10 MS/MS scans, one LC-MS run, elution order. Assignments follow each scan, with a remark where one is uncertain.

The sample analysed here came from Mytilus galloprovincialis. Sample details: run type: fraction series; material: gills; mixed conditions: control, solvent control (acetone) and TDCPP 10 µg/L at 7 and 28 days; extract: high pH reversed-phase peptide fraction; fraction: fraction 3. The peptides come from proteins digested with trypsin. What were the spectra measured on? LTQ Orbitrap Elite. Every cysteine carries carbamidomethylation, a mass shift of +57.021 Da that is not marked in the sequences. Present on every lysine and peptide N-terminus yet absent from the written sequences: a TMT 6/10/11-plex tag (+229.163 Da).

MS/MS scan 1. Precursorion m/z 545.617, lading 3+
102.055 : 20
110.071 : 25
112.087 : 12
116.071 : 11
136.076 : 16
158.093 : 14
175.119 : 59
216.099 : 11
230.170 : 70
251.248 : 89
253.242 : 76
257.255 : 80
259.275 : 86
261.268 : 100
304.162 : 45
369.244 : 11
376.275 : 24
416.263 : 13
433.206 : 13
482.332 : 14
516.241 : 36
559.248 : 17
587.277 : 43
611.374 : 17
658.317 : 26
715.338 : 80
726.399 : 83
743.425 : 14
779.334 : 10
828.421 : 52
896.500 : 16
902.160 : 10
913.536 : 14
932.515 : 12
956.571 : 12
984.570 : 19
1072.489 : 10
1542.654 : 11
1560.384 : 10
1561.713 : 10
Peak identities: y1+ +R 175.12, y2+ +E 304.16, y3+ +E 433.21, y7+ 779.33, b4+ 743.43, b6+ +LG 913.54, b7+ +A 984.57, y1-NH3+ 158.09, y4-CH4SO+ 516.24, y5-CH4SO+ 587.28, y6-CH4SO+ 658.32, y7-CH4SO+ 715.34, y8-CH4SO+ 828.42, y10-CH4SO+ 1072.49, b2-NH3+ 482.33, b3-NH3+ 611.37, b4-NH3+ 726.40, b6-NH3+ 896.50, a7+ 956.57, Imm-E 102.06, Imm-R-NH3 112.09, cleaved tag 230.17
Leading candidate: RIEDLGAAM[Oxidation]EER
Posterior probability: 0.99
Elemental formula: C64[13C]4H116N19[15N]O24S; Bonds covered: 7 of 11

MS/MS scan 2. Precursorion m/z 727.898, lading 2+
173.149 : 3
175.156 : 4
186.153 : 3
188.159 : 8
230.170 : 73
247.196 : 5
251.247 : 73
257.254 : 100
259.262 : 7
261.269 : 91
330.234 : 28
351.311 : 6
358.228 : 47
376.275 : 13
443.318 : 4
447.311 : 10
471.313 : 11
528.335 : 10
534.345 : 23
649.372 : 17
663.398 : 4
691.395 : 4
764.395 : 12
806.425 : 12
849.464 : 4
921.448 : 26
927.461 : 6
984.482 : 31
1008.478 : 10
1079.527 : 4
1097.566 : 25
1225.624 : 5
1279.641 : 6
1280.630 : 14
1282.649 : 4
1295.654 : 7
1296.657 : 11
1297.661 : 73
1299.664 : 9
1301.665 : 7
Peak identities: y1+ +K 376.28, y2+ +A 447.31, y3+ +S 534.35, y4+ +D 649.37, y5+ +D 764.40, y6+ +Y 927.46, y7+ +G 984.48, y8+ +I 1097.57, b1+ +Q 358.23, b2+ +I 471.31, b3+ +G 528.34, b4+ +Y 691.40, b5+ +D 806.43, b6+ +D 921.45, b7+ +S 1008.48, b8+ +A 1079.53, a1+ 330.23, a2+ 443.32, a4+ 663.40, cleaved tag 230.17
Leading candidate: QIGYDDSAK
Posterior probability: 0.99
Elemental formula: C58[13C]8H105N13[15N]2O21; Bonds covered: 8 of 8

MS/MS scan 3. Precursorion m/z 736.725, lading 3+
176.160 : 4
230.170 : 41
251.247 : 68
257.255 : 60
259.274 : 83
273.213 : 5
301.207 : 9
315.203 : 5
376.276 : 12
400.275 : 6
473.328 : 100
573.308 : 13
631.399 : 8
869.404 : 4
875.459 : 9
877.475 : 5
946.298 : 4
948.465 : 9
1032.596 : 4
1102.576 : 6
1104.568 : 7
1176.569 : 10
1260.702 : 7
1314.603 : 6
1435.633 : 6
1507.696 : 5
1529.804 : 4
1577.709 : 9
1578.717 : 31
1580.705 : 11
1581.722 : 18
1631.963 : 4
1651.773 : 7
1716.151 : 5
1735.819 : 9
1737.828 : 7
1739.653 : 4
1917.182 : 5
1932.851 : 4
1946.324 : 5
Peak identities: y1+ +K 376.28, y2+ +P 473.33, y6+ 948.47, y8+ +ID 1176.57, b1+ +A 301.21, b2+ +V 400.28, b5+ +CKD 1032.60, b7+ +ID 1260.70, a1+ 273.21, cleaved tag 230.17
Leading candidate: AVCKDIDECADPK
Posterior probability: 0.99
Elemental formula: C85[13C]12H161N20[15N]3O30S2; Bonds covered: 6 of 12

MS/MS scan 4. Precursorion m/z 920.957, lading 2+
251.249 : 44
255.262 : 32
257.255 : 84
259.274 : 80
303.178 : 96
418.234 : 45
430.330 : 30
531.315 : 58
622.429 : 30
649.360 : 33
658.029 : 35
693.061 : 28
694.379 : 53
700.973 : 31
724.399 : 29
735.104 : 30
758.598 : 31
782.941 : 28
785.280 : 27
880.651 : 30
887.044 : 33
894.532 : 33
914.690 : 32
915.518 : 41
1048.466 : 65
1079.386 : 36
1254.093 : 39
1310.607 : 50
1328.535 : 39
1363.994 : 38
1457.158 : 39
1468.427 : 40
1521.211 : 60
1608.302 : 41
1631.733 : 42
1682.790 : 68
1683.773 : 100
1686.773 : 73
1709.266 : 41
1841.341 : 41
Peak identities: y3+ +GAR 303.18, y12+ 1048.47, y14+ +YV 1310.61, b2+ +GM 418.23, b3+ +L 531.32, b4+ +Y 694.38
Leading candidate: GMLYVGSGVSGGEDGAR
Posterior probability: 0.90
Elemental formula: C74[13C]4H126N21[15N]O27S; Bonds covered: 5 of 16

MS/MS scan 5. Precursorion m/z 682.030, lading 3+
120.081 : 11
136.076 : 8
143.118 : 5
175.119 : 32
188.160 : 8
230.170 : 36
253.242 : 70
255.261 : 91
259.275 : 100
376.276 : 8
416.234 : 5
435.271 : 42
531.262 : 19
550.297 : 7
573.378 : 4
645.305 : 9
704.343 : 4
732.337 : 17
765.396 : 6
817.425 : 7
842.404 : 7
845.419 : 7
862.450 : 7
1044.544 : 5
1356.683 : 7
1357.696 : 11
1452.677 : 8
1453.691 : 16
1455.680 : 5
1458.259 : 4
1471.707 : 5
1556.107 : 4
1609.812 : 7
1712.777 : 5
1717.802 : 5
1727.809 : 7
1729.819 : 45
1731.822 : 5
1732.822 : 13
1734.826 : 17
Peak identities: y1+ +R 175.12, y3+ +FI 435.27, y4+ +D 550.30, y6+ +YE 842.40, b2+ +GE 416.23, b3+ +D 531.26, b4+ +N 645.31, b5+ +S 732.34, b6+ +L 845.42, b10+ 1609.81, a5+ 704.34, a6+ 817.43, internal KYED 765.40, Imm-F 120.08, Imm-Y 136.08, cleaved tag 230.17
Leading candidate: GEDNSLKYEDFIR
Posterior probability: 0.99
Elemental formula: C85[13C]8H144N20[15N]2O29; Bonds covered: 9 of 12

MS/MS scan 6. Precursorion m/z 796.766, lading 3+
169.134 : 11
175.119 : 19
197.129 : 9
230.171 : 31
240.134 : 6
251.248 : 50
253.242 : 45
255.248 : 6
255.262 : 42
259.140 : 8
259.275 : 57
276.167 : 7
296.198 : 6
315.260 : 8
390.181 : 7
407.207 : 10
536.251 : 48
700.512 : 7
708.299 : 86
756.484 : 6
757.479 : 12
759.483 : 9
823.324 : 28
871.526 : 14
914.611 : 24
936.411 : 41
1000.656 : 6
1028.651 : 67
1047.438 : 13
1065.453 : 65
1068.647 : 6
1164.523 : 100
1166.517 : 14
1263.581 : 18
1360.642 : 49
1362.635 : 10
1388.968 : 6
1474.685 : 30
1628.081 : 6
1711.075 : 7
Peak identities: y1+ +R 175.12, y2+ +T 276.17, y3+ +M 407.21, y4+ +E 536.25, y6+ +GD 708.30, y7+ +D 823.32, y8+ +L 936.41, y9+ +E 1065.45, y10+ +V 1164.52, y11+ +V 1263.58, y12+ +P 1360.64, y13+ +N 1474.69, b2+ +IK 700.51, b4+ +VD 914.61, b5+ +N 1028.65, y2-NH3+ 259.14, y3-NH3+ 390.18, y9-H2O+ 1047.44, a1+ 315.26, a5+ 1000.66, internal PV-CO 169.13, internal PV 197.13, internal PVV 296.20, cleaved tag 230.17
Leading candidate: IKVDNPVVELDGDEMTR
Posterior probability: 0.99
Elemental formula: C97[13C]8H176N24[15N]2O34S; Bonds covered: 13 of 16

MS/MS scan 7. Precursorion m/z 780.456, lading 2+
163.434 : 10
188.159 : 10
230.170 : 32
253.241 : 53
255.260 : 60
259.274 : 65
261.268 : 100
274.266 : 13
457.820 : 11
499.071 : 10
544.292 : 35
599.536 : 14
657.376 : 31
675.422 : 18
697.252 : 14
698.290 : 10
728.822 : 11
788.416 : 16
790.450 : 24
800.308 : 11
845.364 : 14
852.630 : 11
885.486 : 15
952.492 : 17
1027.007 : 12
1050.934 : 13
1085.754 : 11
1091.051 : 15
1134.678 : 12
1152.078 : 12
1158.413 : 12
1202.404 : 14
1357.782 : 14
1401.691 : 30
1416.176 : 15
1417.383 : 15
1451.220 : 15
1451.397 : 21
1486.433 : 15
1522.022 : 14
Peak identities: y4+ 675.42, y5+ +D 790.45, b4+ 544.29, b5+ +L 657.38, b7+ +ID 885.49, cleaved tag 230.17
Leading candidate: GAADLIDGIEK
Posterior probability: 0.90
Elemental formula: C63[13C]8H120N14[15N]2O22; Bonds covered: 4 of 10

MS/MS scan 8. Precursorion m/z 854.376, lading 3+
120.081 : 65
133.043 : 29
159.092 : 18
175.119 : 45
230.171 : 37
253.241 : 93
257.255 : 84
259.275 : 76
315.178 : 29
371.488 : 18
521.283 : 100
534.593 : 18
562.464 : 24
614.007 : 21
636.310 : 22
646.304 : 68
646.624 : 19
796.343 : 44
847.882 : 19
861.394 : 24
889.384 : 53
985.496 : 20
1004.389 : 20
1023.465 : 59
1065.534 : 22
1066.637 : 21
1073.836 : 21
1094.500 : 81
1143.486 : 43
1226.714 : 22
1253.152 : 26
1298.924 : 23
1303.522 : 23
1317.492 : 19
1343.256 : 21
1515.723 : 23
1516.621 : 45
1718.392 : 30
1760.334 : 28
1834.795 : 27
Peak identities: y1+ +R 175.12, y4+ +AQF 521.28, y5+ +D 636.31, y6+ +C 796.34, y8+ +NI 1023.47, y9+ +A 1094.50, y12+ +DCF 1516.62, b3+ +WDD 646.30, b5+ +NE 889.38, b7-NH3+ 1143.49, b8-NH3+ 1303.52, a5+ 861.39, Imm-F 120.08, Imm-C(cam) 133.04, Imm-W 159.09, cleaved tag 230.17
Leading candidate: WDDNERDCFANICDAQFR
Posterior probability: 0.99
Elemental formula: C105[13C]4H158N31[15N]O36S2; Bonds covered: 9 of 17

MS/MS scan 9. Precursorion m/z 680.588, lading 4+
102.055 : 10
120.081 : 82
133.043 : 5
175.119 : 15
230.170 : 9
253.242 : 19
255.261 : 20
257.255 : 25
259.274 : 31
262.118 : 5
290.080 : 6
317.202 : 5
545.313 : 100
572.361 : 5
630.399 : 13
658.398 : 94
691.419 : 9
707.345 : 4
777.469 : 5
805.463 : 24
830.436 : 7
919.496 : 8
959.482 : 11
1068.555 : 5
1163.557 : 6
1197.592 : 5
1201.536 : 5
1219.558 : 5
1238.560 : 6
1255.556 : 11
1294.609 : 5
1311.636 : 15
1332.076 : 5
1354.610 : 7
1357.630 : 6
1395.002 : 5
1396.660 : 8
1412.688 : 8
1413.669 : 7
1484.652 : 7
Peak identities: y1+ +R 175.12, y6+ 1068.56, y7+ +E 1197.59, y8+ +N 1311.64, y9+ +T 1412.69, b1+ +S 317.20, b3+ +LD 545.31, b4+ +L 658.40, b5+ +F 805.46, y8-NH3+ 1294.61, a4+ 630.40, a5+ 777.47, internal FN 262.12, internal CE 290.08, Imm-E 102.06, Imm-F 120.08, Imm-C(cam) 133.04, cleaved tag 230.17
Leading candidate: SLDLFNCEVTNEEEYKDR
Posterior probability: 0.99
Elemental formula: C111[13C]8H185N27[15N]2O41S; Bonds covered: 9 of 17

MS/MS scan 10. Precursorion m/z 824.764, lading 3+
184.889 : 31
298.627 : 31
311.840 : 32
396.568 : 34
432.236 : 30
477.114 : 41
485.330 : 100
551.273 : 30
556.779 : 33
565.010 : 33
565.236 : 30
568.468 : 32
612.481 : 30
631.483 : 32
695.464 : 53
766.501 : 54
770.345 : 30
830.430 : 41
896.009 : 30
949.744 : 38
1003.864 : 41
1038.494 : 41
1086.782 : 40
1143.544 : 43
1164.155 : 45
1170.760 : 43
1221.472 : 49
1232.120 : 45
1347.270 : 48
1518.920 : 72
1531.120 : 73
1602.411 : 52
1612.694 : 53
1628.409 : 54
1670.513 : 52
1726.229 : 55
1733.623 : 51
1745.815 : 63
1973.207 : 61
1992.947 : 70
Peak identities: y8+ 830.43, b3+ +GVV 485.33, b5+ +PL 695.46, b6+ +A 766.50, y11-NH3+ 1143.54
Leading candidate: GVVPLAGTDGESTTQGLDGLAER
Posterior probability: 0.60
Alternative assignments: something else (prob. 0.40)